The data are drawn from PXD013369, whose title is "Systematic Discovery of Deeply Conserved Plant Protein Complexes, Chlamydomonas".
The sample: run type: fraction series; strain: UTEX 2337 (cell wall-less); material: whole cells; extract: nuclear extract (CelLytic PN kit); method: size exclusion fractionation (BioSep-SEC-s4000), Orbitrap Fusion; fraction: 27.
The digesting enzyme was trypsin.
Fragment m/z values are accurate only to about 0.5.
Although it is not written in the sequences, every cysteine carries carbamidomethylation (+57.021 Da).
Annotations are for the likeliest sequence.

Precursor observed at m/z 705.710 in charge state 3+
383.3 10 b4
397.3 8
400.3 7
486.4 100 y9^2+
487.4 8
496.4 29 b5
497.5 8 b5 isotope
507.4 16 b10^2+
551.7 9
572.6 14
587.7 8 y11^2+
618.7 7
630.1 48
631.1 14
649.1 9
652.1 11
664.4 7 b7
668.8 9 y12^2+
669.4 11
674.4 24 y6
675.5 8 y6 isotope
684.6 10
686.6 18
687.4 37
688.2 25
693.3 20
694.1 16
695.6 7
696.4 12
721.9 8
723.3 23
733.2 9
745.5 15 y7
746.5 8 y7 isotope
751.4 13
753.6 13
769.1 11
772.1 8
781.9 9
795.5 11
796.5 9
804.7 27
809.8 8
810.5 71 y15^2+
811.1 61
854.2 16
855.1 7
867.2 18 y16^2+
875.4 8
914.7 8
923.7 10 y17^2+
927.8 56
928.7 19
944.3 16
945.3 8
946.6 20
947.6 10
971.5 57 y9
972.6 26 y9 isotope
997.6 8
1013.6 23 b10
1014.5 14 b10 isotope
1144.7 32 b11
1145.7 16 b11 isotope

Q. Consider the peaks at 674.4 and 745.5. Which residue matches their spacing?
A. gap=71.1; residue=alanine (A); residue mass=71.0

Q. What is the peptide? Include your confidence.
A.
#1 VAVLIPADYAMPEAGSELLR (confidence 99%)

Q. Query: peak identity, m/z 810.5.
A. The m/z 810.5 peak is y15^2+, meaning the last 15 residues (PADYAMPEAGSELLR), charge 2+.

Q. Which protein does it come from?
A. Eukaryotic translation initiation factor 3 subunit C (CHLRE_04g217550v5, A0A2K3DTD5), residues 480 to 499.

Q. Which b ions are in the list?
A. b4, b5, b7, b10 and b11.

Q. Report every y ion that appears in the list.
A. y6, y7, y9, y11, y12, y15, y16 and y17.